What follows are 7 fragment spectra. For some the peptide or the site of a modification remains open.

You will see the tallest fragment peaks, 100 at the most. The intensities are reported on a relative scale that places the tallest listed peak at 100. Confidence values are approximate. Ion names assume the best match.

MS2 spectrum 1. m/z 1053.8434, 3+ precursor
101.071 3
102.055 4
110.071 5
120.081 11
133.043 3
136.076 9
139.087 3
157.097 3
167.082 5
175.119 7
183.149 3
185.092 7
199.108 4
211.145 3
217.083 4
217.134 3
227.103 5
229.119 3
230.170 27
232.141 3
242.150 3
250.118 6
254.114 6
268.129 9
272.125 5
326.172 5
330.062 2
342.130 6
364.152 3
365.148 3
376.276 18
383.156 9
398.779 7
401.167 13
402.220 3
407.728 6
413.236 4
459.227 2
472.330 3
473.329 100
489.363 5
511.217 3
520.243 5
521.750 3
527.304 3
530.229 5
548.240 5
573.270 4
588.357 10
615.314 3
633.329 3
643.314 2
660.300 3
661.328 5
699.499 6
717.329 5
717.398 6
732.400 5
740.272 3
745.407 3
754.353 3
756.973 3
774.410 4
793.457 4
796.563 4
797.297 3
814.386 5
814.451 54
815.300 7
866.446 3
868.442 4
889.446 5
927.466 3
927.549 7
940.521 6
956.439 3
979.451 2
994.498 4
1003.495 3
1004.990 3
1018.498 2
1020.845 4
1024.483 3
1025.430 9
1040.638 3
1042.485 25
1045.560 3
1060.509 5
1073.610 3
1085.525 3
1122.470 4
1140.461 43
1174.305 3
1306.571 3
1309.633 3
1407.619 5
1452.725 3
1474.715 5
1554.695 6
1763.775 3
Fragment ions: y1 at 376.276, y2 at 473.329, y3 at 588.357, y4 at 717.398, y5 at 814.451, y5^2 at 407.728, b2 at 511.217, b5 at 815.300, b7 at 1025.430, b8 at 1140.461, b2-98 at 413.236, b3-98 at 573.270, b4-98 at 660.300, b4-18 at 740.272, b5-98 at 717.329, b5-18 at 797.297, b7-98 at 927.466, b8-98 at 1042.485, internal-PS-28 at 157.097, internal-PS-18 at 167.082, internal-PL-28 at 183.149, internal-PS at 185.092, internal-PE-28 at 199.108, internal-PL at 211.145, internal-SE at 217.083, internal-PE at 227.103, internal-LD at 229.119, internal-PSS-18 at 254.114, internal-PSS at 272.125, internal-PLD at 326.172, internal-PED at 342.130, internal-SEF at 364.152, internal-DPST at 401.167, internal-PSSEF at 548.240, E immonium at 102.055, F immonium at 120.081, C(cam) immonium at 133.043, whole tag at 230.170
Best match: [TMT6plex]-NS[Phospho]C[Carbamidomethyl]SGPLDPSTFPSSEFLLPEDPK[TMT6plex]
Assignment confidence: 95%
Alternative assignments: none

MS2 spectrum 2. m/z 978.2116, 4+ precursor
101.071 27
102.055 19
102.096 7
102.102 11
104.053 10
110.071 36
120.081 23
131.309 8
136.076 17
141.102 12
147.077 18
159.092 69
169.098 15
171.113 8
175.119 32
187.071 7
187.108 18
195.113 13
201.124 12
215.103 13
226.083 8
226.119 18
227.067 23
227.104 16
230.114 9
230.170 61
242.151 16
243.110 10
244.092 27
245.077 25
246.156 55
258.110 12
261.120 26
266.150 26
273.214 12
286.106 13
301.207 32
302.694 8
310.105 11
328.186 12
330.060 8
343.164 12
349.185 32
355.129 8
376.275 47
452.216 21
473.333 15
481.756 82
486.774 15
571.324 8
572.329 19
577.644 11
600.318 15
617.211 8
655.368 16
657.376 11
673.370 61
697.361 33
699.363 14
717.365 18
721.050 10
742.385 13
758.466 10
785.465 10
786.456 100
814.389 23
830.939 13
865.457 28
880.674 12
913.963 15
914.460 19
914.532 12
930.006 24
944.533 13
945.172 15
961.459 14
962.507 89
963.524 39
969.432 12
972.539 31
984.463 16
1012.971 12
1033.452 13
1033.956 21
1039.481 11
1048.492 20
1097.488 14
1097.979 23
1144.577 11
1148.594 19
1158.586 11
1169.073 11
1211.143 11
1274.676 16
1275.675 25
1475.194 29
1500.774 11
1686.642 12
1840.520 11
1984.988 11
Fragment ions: y1 at 175.119, y2 at 246.156, y6 at 600.318, y7 at 697.361, y7^2 at 349.185, y9 at 865.457, y10 at 962.507, y10^2 at 481.756, y29^2 at 1475.194, b1 at 301.207, b5 at 699.363, b6 at 814.389, b7 at 961.459, b17^2 at 1033.452, y19-18^2 at 913.963, y19-17^2 at 914.460, b17-98^2 at 984.463, b18-98^2 at 1012.971, b19-98^2 at 1048.492, a1 at 273.214, internal-GEG-18 at 226.083, internal-GAL at 242.151, internal-GEG at 244.092, internal-EGA at 258.110, internal-PPA at 266.150, internal-VDL at 328.186, internal-QVD at 343.164, internal-PPAAD at 452.216, Q immonium at 101.071, E immonium at 102.055, H immonium at 110.071, F immonium at 120.081, whole tag at 230.170, b17^2 M+1 at 1033.956
Best match: [TMT6plex]-APEGDDFLS[Phospho]LHADSDGEGALQVDLGEPPAPPAADAR
Assignment confidence: 75%
Alternative assignments: [TMT6plex]-APEGDDFLSLHADS[Phospho]DGEGALQVDLGEPPAPPAADAR (10%)

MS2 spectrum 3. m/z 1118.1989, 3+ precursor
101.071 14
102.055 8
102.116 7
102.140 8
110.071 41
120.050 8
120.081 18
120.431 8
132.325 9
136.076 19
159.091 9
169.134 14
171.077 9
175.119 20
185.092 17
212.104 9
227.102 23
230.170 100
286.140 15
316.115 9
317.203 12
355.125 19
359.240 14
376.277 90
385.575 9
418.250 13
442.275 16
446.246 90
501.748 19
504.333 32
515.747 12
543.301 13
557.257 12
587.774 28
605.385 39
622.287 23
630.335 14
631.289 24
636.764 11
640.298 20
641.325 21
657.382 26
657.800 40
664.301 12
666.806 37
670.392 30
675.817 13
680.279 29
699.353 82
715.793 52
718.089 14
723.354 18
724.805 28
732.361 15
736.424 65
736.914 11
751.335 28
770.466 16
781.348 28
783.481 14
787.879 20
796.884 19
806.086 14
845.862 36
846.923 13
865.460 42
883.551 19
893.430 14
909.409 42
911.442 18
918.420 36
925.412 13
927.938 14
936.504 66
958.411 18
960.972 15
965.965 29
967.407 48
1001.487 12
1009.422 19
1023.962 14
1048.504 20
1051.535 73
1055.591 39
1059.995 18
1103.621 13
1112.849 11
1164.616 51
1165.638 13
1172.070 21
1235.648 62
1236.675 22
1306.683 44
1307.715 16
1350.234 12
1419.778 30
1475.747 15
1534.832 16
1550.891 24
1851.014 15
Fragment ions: y1 at 376.277, y2 at 504.333, y3 at 605.385, y4 at 736.424, y5 at 865.460, y6 at 936.504, y7 at 1051.535, y8 at 1164.616, y9 at 1235.648, y10 at 1306.683, y11 at 1419.778, b1 at 317.203, b2 at 446.246, b3 at 543.301, b4 at 630.335, b7 at 1009.422, b12^2 at 724.805, b13^2 at 781.348, b14^2 at 845.862, b16^2 at 967.407, b17^2 at 1023.962, b5-98 at 699.353, b7-98 at 911.442, b8-98 at 1048.504, b10-18^2 at 636.764, b11-98^2 at 640.298, b11-18^2 at 680.279, b12-98^2 at 675.817, b12-18^2 at 715.793, b13-98^2 at 732.361, b14-98^2 at 796.884, b16-98^2 at 918.420, b16-18^2 at 958.411, a2 at 418.250, internal-PS at 185.092, internal-EP at 227.102, internal-DAE at 316.115, Q immonium at 101.071, E immonium at 102.055, H immonium at 110.071, whole tag at 230.170
Best match: [TMT6plex]-SEPSS[Phospho]PDHGSSAIEQDLAALDAEMTQK[TMT6plex]
Assignment confidence: 98%
Alternative assignments: none

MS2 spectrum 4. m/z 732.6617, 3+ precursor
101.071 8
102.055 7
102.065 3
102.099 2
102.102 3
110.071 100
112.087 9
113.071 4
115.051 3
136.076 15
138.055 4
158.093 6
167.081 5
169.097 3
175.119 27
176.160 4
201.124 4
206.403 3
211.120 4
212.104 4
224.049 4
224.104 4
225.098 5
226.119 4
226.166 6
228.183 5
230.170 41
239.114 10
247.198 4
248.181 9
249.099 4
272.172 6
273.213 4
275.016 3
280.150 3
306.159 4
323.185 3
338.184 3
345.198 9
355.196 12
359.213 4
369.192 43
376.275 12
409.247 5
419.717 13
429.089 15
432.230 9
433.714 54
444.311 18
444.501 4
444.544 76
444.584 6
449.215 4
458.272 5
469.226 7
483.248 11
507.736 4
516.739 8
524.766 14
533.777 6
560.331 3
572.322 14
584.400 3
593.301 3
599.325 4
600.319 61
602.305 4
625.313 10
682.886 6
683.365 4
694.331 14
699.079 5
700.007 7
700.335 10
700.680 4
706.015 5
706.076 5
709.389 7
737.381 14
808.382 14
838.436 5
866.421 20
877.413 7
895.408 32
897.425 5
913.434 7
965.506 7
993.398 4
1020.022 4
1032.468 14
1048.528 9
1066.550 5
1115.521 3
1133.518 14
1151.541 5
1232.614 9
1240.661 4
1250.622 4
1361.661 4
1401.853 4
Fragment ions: y1 at 175.119, y2 at 306.159, y3 at 469.226, y5 at 625.313, y8 at 993.398, b1 at 345.198, b2 at 432.230, b4 at 600.319, b5 at 737.381, b5^2 at 369.192, b6 at 866.421, b6^2 at 433.714, b7^2 at 483.248, b8 at 1066.550, b8^2 at 533.777, b9^2 at 602.305, y1-17 at 158.093, y6-98 at 694.331, y7-98 at 808.382, y8-98 at 895.408, y9-98 at 1032.468, y9-98^2 at 516.739, y10-98 at 1133.518, y16-98^2 at 877.413, b8-18 at 1048.528, b8-18^2 at 524.766, b9-18^2 at 593.301, a4 at 572.322, a5 at 709.389, prec-98^3 at 700.007, internal-PA at 169.097, internal-VT at 201.124, internal-TH-28 at 211.120, internal-HS at 225.098, internal-TH at 239.114, internal-VTH at 338.184, E immonium at 102.055, H immonium at 110.071, R-17 immonium at 112.087, Y immonium at 136.076, whole tag at 230.170, prec-98^3 M+1 at 700.335
Best match: [TMT6plex]-DSPAHEVTHSNS[Phospho]GVYMR
Assignment confidence: 99%
Alternative assignments: none

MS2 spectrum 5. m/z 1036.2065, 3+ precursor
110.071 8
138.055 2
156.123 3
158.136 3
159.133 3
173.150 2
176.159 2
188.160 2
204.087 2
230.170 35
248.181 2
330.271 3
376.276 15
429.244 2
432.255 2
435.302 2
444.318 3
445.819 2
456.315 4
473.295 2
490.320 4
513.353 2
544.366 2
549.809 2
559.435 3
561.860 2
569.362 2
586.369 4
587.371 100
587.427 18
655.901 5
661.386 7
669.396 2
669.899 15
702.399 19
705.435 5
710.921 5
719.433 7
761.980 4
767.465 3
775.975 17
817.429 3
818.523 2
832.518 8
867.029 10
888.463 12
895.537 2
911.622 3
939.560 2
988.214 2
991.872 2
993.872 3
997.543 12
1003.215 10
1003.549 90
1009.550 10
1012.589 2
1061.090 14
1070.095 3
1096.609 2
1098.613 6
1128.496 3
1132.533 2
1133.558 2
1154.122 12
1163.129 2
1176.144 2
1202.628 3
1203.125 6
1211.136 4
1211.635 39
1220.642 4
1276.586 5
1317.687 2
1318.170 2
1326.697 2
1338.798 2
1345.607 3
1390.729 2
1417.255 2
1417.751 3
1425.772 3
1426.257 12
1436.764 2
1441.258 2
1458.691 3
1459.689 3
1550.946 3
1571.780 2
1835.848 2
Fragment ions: y1 at 376.276, y2 at 490.320, y3 at 587.371, y4 at 702.399, y5 at 817.429, y6 at 888.463, y8 at 1132.533, y10 at 1276.586, b1 at 587.427, b4 at 911.622, b4^2 at 456.315, b6^2 at 561.860, b8 at 1338.798, b8^2 at 669.899, b9^2 at 719.433, b10 at 1550.946, b10^2 at 775.975, b11^2 at 832.518, y2-17 at 473.295, y3-18 at 569.362, y11-98 at 1345.607, y12-98 at 1458.691, y13-98 at 1571.780, b8-17^2 at 661.386, b9-17^2 at 710.921, b10-17^2 at 767.465, b12-98^2 at 867.029, b13-98^2 at 895.537, b16-98^2 at 1061.090, b17-98^2 at 1096.609, b18-98^2 at 1154.122, b19-98^2 at 1211.635, a1 at 559.435, prec-98^3 at 1003.549, whole tag at 230.170, y12-98 M+1 at 1459.689
Best match: [TMT6plex]-K[TMT6plex]PARPNSEVLLS[Phospho]GSEDADDPNK[TMT6plex]
Assignment confidence: 99%
Alternative assignments: none

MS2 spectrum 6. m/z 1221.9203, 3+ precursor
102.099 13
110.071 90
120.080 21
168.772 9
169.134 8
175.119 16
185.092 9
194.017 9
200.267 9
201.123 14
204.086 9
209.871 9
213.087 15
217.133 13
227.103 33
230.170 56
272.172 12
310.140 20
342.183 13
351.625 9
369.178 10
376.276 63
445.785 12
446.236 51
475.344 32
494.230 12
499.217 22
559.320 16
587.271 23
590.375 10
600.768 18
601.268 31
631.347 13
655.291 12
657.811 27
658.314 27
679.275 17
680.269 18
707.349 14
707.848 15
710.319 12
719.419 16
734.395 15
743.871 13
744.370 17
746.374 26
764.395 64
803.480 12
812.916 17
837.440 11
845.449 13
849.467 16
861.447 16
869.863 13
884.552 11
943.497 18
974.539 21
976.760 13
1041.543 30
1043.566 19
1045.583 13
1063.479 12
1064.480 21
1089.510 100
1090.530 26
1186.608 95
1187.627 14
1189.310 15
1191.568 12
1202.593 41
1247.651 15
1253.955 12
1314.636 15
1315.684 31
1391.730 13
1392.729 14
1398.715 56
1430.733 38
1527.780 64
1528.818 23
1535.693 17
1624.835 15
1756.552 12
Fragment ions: y1 at 175.119, y4 at 446.236, y5 at 559.320, y8 at 861.447, y9 at 974.539, y11 at 1186.608, y13 at 1430.733, y14 at 1527.780, y14^2 at 764.395, b3 at 631.347, b4 at 746.374, b5 at 845.449, b7 at 1089.510, b8 at 1202.593, b9 at 1315.684, y13-17^2 at 707.349, b10-98 at 1398.715, internal-PPF at 342.183, F immonium at 120.080, whole tag at 230.170, y13-17^2 M+1 at 707.848
Best match: [TMT6plex]-LQC[Carbamidomethyl]DVEDIIT[Phospho]PEPETSPPFPDLSSQLPSSR
Assignment confidence: 75%
Alternative assignments: [TMT6plex]-LQC[Carbamidomethyl]DVEDIITPEPETS[Phospho]PPFPDLSSQLPSSR (20%)

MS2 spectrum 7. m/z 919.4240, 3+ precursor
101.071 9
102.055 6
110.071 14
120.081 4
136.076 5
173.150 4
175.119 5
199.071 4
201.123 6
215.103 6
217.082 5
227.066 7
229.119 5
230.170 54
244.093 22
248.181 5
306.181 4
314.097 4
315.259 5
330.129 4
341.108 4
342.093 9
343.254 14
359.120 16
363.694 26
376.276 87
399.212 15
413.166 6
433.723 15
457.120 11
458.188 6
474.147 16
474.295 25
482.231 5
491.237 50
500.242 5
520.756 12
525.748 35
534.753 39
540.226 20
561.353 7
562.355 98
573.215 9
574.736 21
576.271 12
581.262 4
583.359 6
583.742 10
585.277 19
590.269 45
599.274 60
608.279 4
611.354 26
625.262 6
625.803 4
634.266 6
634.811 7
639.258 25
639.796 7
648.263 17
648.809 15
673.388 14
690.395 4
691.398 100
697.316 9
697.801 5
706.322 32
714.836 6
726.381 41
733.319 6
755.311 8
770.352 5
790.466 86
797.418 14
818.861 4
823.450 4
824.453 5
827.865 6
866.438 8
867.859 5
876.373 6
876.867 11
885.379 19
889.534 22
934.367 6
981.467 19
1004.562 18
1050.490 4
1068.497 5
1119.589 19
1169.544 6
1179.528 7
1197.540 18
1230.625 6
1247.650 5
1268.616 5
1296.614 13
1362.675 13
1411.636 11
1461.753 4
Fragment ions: y1 at 376.276, y2 at 562.355, y3 at 691.398, y4 at 790.466, y5 at 889.534, y6 at 1004.562, y7 at 1119.589, y8 at 1247.650, y9 at 1362.675, y10 at 1461.753, b1 at 343.254, b2 at 474.295, b3 at 611.354, b3^2 at 306.181, b4 at 726.381, b4^2 at 363.694, b5 at 797.418, b5^2 at 399.212, b7^2 at 540.226, b8^2 at 583.742, b9^2 at 648.263, b10^2 at 697.801, b11^2 at 755.311, b14^2 at 934.367, y3-18 at 673.388, y8-17 at 1230.625, b6-98 at 866.438, b6-98^2 at 433.723, b7-98 at 981.467, b7-98^2 at 491.237, b8-98 at 1068.497, b8-98^2 at 534.753, b8-18^2 at 574.736, b9-98 at 1197.540, b9-98^2 at 599.274, b9-18^2 at 639.258, b10-98 at 1296.614, b10-98^2 at 648.809, b11-98 at 1411.636, b11-98^2 at 706.322, b12-98^2 at 770.352, b13-98^2 at 827.865, b14-98^2 at 885.379, a1 at 315.259, a3 at 583.359, internal-SE-18 at 199.071, internal-EV-28 at 201.123, internal-VD at 215.103, internal-SE at 217.082, internal-EV at 229.119, internal-DQ at 244.093, internal-DDV at 330.129, internal-DQD at 359.120, internal-VDQD at 458.188, internal-DQDD at 474.147, Q immonium at 101.071, E immonium at 102.055, H immonium at 110.071, whole tag at 230.170
Best match: [TMT6plex]-LMHDAS[Phospho]DSEVDQDDVVEWK[TMT6plex]
Assignment confidence: 98%
Alternative assignments: none

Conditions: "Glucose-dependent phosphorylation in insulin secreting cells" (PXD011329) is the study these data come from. The biological material was derived from Rattus norvegicus. The study asks how glucose stimulation changes protein phosphorylation and kinase activity over time in insulin-secreting rat beta-cells. INS-1E cells were exposed to high glucose (16.7 mM) or kept at low glucose (2.5 mM) for 5, 30 and 60 min. Samples were TMT10plex-multiplexed, so each run holds several conditions, and both phospho-enriched and non-enriched fractions were analysed. Proteins were subjected to digestion with trypsin. These spectra were measured on LTQ Orbitrap Elite.